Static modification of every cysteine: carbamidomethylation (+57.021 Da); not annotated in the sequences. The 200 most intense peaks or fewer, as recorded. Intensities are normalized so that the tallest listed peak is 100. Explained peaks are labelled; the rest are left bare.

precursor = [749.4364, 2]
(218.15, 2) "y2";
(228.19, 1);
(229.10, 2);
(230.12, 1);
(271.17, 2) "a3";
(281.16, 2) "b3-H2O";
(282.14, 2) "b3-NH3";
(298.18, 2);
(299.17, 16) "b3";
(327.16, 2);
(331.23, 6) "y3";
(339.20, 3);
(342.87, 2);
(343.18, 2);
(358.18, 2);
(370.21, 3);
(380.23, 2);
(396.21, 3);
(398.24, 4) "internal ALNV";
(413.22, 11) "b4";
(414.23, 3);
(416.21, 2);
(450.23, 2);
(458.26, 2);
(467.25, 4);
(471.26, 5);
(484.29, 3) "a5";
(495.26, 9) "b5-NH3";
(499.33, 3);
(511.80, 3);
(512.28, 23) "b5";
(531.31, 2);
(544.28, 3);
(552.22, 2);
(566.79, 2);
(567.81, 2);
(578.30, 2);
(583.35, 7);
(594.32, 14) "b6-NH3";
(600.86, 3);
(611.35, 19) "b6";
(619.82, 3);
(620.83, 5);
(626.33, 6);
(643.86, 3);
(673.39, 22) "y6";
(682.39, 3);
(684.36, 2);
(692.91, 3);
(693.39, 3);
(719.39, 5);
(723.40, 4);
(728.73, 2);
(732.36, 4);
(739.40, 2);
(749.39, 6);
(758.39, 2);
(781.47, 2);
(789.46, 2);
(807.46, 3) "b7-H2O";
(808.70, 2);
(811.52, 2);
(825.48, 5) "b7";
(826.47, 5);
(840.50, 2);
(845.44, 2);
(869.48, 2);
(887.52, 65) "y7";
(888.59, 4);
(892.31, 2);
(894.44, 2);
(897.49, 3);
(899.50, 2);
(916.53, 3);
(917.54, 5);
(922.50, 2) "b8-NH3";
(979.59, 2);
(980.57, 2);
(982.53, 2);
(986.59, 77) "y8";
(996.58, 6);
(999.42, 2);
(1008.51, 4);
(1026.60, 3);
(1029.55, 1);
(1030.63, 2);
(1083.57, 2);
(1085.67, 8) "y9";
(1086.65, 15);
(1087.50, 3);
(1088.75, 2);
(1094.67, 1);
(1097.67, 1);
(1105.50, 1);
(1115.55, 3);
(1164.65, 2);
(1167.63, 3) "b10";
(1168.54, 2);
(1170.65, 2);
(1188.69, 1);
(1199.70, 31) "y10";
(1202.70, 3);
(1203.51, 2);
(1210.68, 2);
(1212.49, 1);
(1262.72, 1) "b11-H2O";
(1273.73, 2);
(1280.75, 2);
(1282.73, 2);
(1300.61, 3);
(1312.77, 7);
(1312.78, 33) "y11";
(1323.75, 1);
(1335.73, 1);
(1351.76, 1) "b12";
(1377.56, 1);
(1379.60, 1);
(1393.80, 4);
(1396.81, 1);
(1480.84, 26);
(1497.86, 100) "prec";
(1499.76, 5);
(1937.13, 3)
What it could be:
- NALNVVK(+86.04)NDLIAK (confidence 90%)
Elemental formula: C66H116N18O21
Theoretical neutral mass: 1496.8562 Da
Matched intensity: 61%
Backbone bonds with an ion: 9 of 12
Measured neutral mass: 1496.858 Da

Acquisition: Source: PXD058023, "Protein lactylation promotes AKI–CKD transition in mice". The sample material stems from Mus musculus. Sample details: material: kidney. The proteins had been digested by trypsin. Data acquired on timsTOF Pro. Fragments with a clear isotope pattern were recalculated as singly charged ions.